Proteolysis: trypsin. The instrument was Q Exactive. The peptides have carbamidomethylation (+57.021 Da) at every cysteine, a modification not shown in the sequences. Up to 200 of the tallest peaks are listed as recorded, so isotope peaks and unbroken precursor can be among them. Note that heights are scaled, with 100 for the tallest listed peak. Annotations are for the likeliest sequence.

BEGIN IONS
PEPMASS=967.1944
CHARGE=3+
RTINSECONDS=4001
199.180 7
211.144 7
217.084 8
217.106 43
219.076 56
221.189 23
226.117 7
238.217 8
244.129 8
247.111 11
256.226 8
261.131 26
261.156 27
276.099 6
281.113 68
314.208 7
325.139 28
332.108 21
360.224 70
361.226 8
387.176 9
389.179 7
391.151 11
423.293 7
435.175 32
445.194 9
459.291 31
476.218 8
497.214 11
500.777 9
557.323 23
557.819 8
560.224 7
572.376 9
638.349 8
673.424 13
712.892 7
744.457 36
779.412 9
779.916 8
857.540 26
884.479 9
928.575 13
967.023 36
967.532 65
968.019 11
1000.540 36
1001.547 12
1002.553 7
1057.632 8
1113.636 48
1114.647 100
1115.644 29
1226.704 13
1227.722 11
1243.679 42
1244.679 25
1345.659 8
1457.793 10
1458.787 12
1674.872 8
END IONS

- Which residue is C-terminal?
  Residue: lysine (K).

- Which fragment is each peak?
  261.16 y2 +NK, 360.22 y3 +V, 459.29 y4 +V, 572.38 y5 +L, 673.42 y6 +T, 744.46 y7 +A, 857.54 y8 +L, 928.58 y9 +A, 1057.63 y10 +E, 1114.65 y11 +G, 1243.68 y12 +E, 1457.79 y14 +DV, 247.11 b2 +VM[Oxidation], 476.22 b4 +QT, 1000.54 b9, 500.78 b9^2, 1113.64 b10 +I, 557.32 b10^2, 1226.70 b11 +I, 779.41 b14^2 +SED, 244.13 y2-NH3, 712.89 b13-H2O^2, 884.48 b16-H2O^2, 211.14 int(PL), 217.08 int(SE), 276.10 int(M[Oxidation]Q), 314.21 int(IIS), 332.11 int(SED), 423.29 int(PLVI), 445.19 int(ISED), 361.23 y3+i, 779.92 b14^2+i, 1001.55 b9+i, 1002.55 b9+2i, 1115.64 y11+i, 1244.68 y12+i, 1458.79 y14+i

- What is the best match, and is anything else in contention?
  VM[Oxidation]QTSKPLVIISEDVEGEALATLVVNK
Confidence: 0.99

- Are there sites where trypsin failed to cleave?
  Count: 0.

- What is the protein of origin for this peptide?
  Chaperonin GroEL 4 (groEL4, Q0RB64), residues 238 to 264 (not unique: other genes encoding it, 2).